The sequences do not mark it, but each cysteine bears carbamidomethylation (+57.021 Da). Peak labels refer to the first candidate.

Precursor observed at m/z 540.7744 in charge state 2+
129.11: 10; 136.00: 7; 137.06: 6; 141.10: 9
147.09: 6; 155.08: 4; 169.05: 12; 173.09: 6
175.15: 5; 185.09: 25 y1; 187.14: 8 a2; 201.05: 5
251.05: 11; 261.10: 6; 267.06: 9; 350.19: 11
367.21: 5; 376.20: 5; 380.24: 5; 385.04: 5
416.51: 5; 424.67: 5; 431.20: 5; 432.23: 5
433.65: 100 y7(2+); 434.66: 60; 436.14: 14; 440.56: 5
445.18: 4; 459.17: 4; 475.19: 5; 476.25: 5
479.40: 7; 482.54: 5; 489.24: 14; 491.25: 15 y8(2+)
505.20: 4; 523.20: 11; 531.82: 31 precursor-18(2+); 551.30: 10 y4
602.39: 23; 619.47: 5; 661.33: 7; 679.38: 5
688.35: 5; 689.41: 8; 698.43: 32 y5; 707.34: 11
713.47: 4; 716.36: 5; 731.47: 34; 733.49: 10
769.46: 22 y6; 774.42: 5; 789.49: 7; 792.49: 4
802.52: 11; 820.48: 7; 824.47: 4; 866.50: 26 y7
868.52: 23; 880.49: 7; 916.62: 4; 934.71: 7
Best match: VDPAFDK(+8)DR(+10)
Confidence in the match: 0.99
Modifications: a heavy SILAC label on K7 and a heavy SILAC label on R9 | Elemental formula: C34[13C]12H71N7[15N]6O16 | Mass error: -2.2 ppm | Matched intensity: 36% | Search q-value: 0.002 | Taxon: Homo sapiens | Neutral mass: 1079.534 Da | Order taken from the database: D6-D8

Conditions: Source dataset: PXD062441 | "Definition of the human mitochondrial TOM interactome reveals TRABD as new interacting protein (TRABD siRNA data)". The sample was prepared from Homo sapiens. Experimental condition: strain: HEK293 Flp-In T-REx; material: whole cell lysate; medium: SILAC DMEM high glucose with 10% dialyzed FBS; time: 72 h after siRNA transfection; silac mix: TRABD siRNA versus non-targeting siRNA. The sample was digested using trypsin. Spectra were acquired by HCD fragmentation; the instrument was Orbitrap Ascend. Fragment tolerance: 0.5 m/z.